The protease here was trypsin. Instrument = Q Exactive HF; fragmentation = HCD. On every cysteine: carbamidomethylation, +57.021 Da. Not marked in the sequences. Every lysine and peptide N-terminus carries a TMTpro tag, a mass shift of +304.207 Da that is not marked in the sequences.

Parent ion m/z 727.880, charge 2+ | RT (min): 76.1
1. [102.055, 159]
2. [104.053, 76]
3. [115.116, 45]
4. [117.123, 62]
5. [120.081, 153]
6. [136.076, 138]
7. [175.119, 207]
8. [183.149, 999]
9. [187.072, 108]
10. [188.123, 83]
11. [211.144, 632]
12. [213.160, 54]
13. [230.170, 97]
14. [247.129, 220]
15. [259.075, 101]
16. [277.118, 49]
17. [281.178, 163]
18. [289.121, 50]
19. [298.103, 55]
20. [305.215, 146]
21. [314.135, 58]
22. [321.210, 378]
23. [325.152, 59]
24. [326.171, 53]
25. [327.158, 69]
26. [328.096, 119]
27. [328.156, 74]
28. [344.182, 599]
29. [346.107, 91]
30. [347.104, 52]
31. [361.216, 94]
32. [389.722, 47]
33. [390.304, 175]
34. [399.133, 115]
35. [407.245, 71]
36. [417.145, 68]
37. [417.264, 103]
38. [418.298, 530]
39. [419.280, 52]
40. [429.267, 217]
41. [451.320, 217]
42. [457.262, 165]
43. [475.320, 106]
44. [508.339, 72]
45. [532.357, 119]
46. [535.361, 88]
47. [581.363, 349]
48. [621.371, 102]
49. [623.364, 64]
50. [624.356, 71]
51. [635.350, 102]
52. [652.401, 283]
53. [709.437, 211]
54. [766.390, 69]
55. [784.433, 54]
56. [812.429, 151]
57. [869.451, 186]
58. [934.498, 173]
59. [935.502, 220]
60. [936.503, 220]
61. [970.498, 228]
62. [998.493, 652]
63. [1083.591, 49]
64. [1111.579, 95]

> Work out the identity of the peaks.
247.129: y2 +LD
344.182: y3 +P
457.262: y4 +L
418.298: b1 +I
581.363: b2 +Y
652.401: b3 +A
812.429: b4 +C
869.451: b5 +G
998.493: b6 +E
1111.579: b7 +L
326.171: y3-H2O
390.304: a1
784.433: a4
970.498: a6
347.104: int CGE
102.055: immonium E
136.076: immonium Y
305.215: whole tag

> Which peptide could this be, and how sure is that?
IYACGELPLD (confident, 99%)